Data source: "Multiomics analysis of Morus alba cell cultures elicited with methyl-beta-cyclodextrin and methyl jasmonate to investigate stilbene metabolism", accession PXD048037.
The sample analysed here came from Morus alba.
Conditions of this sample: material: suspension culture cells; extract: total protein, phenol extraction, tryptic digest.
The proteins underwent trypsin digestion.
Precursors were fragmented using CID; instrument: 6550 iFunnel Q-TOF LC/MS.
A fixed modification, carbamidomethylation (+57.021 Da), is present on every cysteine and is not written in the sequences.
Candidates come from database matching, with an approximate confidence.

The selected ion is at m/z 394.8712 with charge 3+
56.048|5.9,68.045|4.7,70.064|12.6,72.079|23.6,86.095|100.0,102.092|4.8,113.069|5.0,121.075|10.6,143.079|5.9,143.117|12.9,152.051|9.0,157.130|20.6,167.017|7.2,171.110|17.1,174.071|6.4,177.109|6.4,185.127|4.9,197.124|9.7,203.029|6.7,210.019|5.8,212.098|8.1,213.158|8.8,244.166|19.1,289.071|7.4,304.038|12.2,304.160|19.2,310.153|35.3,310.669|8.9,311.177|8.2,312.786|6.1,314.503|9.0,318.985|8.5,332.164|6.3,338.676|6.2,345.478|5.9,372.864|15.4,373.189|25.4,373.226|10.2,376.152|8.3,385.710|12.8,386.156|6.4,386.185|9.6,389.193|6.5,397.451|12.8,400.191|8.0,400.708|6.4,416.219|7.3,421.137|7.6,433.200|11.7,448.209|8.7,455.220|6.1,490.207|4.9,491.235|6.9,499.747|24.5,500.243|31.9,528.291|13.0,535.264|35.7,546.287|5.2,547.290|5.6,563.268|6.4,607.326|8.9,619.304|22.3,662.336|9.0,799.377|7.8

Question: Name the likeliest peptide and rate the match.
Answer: LAAQHVEMQR
Estimated confidence: probable

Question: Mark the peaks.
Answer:
- 86.095: immonium L/I
- 535.264: y9^2
- 499.747: y8^2
- 72.079: immonium V
- 662.336: y5
- 400.191: y6^2
- 799.377: y6
- 491.235: y8-NH3^2
- 389.193: precursor-NH3^3
- 563.268: y4
- 455.220: y7-H2O^2
- 185.127: b2